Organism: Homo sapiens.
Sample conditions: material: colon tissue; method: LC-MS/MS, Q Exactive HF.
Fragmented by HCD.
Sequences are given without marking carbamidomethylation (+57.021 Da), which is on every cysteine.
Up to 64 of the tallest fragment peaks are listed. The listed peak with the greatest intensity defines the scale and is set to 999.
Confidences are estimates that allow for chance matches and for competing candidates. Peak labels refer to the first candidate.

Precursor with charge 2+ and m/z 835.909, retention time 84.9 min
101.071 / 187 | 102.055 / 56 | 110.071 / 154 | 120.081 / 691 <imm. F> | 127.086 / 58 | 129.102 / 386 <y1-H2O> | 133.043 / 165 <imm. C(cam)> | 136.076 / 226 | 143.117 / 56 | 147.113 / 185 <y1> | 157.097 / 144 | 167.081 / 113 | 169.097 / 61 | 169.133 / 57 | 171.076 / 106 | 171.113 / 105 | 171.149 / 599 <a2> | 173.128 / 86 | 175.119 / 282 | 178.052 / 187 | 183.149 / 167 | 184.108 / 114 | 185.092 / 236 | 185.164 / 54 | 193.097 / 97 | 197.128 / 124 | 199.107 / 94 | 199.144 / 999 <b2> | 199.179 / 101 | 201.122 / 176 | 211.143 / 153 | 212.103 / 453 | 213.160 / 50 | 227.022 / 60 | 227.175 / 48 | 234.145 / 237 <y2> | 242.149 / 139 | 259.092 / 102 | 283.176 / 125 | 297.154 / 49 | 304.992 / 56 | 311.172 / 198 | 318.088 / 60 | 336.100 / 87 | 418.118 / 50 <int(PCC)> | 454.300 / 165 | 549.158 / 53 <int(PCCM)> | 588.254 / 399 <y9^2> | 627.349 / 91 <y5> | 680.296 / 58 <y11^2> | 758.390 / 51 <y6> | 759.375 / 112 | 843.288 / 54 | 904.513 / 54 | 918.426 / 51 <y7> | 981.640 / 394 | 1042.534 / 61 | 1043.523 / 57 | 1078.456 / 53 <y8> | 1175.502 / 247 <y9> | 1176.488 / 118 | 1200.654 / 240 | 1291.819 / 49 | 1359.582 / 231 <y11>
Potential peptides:
1. VVIPSPCCMFFVSK, 0.99
Modifications: only the fixed ones
Matched intensity: 43%
Neutral mass: 1669.803 Da
Residues the ladder does not order: P4-S5, F10-V12